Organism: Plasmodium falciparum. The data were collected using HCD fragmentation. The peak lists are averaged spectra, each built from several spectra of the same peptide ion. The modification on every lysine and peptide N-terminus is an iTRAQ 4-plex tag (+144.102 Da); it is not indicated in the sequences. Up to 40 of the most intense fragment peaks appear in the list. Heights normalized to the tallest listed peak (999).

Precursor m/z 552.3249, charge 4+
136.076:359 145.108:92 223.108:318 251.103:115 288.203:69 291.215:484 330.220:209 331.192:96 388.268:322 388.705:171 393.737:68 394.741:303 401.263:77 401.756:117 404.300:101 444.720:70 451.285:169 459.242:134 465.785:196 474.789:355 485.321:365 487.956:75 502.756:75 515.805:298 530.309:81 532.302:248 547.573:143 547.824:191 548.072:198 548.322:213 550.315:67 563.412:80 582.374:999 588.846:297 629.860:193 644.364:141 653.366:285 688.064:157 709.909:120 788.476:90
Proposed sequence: KLEELELDEQQKK [99%]
Modified residues: only the fixed ones
Molecular formula: C86[13C]12H168N22[15N]4O30
Calculated monoisotopic mass: 2205.2704 Da
Share of listed intensity explained: 54%
Bond coverage: 8 of 12
Order taken from the database: K1-E3, E9-Q11
Fragment annotation:
  291.215 y1 +K
  563.412 y2 +K
  474.789 y5++ +EQQ
  532.302 y6++ +D
  588.846 y7++ +L
  653.366 y8++ +E
  709.909 y9++ +L
  330.220 b3++ +KLE
  788.476 b4 +E
  394.741 b4++
  451.285 b5++ +L
  515.805 b6++ +E
  629.860 b8++ +LD
  401.756 y4-NH3++
  465.785 y5-H2O++
  644.364 y8-H2O++
  547.824 p-H2O++++
  548.072 p-NH3++++
  401.263 int. QK
  145.108 cleaved tag
  548.322 p-NH3++++ isotope